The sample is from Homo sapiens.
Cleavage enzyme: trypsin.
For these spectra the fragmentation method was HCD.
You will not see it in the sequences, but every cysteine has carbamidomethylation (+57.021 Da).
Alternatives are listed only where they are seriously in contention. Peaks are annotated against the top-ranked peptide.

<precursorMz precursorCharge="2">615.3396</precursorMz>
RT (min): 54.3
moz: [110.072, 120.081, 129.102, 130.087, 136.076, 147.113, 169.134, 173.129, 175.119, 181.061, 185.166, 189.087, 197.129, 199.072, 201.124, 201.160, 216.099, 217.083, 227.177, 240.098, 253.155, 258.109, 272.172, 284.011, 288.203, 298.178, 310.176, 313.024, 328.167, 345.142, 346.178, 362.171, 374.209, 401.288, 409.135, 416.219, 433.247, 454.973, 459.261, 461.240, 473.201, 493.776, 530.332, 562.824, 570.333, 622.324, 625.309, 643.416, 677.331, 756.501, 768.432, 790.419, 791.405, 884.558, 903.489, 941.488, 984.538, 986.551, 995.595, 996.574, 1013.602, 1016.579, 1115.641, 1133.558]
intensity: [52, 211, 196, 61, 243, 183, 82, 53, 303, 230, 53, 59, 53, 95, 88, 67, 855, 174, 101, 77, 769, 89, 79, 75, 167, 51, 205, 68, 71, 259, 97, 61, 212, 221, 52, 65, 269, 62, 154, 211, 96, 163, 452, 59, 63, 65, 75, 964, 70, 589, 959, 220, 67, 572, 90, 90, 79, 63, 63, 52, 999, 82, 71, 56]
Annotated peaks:
175.119: y1
199.072: b2-NH3
216.099: b2
227.177: int. IL
240.098: int. QE-H2O
258.109: int. QE
288.203: y2
345.142: b3
401.288: y3
473.201: b4
530.332: y4
562.824: y9-NH3++
643.416: y5
756.501: y6
884.558: y7
941.488: b8
995.595: y8-H2O
996.574: y8-NH3
1013.602: y8
ID: SQEQILEILR picked at isotope +1
P(correct): 90%
Chemical formula: C53H93N15O18 | Protein match: Nucleoprotein TPR (TPR, P12270) | Measured neutral mass: 1228.665 Da (M+1 peak) | Order not fixed by the main ion series: S1-Q2